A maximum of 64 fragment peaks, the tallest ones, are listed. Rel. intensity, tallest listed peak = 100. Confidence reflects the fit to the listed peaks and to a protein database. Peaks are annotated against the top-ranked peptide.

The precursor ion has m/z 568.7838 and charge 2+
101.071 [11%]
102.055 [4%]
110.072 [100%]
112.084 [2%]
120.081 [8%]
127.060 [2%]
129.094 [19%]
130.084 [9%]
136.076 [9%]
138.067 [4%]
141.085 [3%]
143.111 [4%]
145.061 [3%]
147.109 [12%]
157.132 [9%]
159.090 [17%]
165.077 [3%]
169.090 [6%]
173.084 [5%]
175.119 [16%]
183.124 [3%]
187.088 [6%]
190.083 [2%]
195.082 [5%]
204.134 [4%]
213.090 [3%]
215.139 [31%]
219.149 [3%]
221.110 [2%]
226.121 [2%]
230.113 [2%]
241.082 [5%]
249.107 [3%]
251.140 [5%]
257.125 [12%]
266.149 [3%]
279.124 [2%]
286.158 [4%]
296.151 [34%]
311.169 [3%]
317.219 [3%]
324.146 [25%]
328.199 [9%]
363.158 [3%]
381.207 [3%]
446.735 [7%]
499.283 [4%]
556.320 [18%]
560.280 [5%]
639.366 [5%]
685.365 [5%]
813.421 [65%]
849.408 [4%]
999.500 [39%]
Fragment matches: [(101.071, "imm Q"), (102.055, "imm E"), (110.072, "imm H"), (159.090, "imm W"), (175.119, "y1"), (296.151, "a2"), (324.146, "b2"), (363.158, "b3-H2O"), (556.320, "y5"), (685.365, "y6"), (813.421, "y8"), (999.500, "y9")]
Candidates:
- HWGAEGPVQR: 0.99
Backbone bonds with an ion: 5 of 9
Order not shown by the fragments: G3-A4, G6-Q9

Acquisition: Sampled organism(s): Gallus gallus. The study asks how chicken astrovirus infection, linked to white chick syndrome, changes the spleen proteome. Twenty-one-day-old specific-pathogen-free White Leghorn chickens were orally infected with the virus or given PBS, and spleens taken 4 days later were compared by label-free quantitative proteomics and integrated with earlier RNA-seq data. Conditions of this sample: strain: specific-pathogen-free White Leghorn; material: spleen; time: 4 days post-infection. Cleavage enzyme: trypsin. What were the spectra measured on? Q Exactive.